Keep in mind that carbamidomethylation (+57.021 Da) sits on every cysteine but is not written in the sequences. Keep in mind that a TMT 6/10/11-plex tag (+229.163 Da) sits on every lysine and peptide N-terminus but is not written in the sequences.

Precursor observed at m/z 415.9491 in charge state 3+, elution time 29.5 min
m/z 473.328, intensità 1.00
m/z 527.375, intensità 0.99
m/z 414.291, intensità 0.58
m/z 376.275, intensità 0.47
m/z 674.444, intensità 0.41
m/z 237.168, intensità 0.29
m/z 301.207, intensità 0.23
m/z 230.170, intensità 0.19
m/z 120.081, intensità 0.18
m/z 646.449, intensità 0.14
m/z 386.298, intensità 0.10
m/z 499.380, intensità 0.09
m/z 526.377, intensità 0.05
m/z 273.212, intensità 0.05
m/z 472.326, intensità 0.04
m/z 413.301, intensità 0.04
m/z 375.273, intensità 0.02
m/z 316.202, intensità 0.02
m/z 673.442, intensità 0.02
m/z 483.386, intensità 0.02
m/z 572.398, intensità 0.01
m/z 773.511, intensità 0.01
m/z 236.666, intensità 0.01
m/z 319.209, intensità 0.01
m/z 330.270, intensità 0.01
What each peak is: 376.28 -> y1; 473.33 -> y2; 237.17 -> y2 2+; 572.40 -> y3; 301.21 -> b1; 414.29 -> b2; 527.38 -> b3; 674.44 -> b4; 773.51 -> b5; 273.21 -> a1; 386.30 -> a2; 499.38 -> a3; 646.45 -> a4; 120.08 -> Imm-F; 230.17 -> whole tag
Best hit: AILFVPK - 99%
Intensity explained: 95%; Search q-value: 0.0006; Precursor neutral mass: 1244.825 Da; Residues the ladder does not order: none

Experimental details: The sample comes from Arabidopsis thaliana. Recorded for this sample: material: seedling. The peptides result from digestion with trypsin. Run on Q Exactive, fragmented with HCD.